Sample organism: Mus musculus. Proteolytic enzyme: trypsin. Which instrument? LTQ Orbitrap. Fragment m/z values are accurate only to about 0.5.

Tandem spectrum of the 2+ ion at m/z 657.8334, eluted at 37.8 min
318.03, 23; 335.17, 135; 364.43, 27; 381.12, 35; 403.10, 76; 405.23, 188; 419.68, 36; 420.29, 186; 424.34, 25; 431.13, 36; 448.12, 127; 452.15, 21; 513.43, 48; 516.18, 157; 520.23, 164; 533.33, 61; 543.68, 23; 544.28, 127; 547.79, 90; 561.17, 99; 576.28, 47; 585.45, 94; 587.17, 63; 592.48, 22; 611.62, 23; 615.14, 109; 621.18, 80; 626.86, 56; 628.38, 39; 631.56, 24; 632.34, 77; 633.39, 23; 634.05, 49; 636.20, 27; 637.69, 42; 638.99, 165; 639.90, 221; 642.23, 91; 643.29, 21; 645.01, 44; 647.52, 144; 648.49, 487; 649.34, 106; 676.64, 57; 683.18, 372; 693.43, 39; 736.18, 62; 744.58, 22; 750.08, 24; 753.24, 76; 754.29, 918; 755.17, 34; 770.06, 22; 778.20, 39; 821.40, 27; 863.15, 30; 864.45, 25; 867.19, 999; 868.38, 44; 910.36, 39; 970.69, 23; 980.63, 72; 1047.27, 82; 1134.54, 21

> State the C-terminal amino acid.
Arginine, written R.

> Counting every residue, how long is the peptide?
It contains 11 residues.

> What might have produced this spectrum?
YGNIIAYDHSR(+6) (prob. 0.99)

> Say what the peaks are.
m/z 405.23: y3+
m/z 520.23: y4+
m/z 683.18: y5+
m/z 754.29: y6+
m/z 867.19: y7+
m/z 547.79: y9++
m/z 335.17: b3+
m/z 448.12: b4+
m/z 561.17: b5+
m/z 632.34: b6+
m/z 910.36: b8+
m/z 1047.27: b9+
m/z 736.18: y6-H2O+
m/z 318.03: b3-NH3+
m/z 431.13: b4-NH3+
m/z 544.28: b5-NH3+
m/z 615.14: b6-NH3+
m/z 420.29: a4+
m/z 648.49: precursor-H2O++
m/z 633.39: b6+ isotope
m/z 755.17: y6+ isotope
m/z 868.38: y7+ isotope

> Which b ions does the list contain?
b3, b4, b5, b6, b8 and b9.

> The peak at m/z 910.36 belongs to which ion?
Peak at m/z 910.36, assigned b8+: the first 8 residues (YGNIIAYD), charge 1+.

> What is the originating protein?
Receptor-type tyrosine-protein phosphatase kappa (Ptprk, P35822), residues 928 to 938; it is shared, with other genes numbering 1.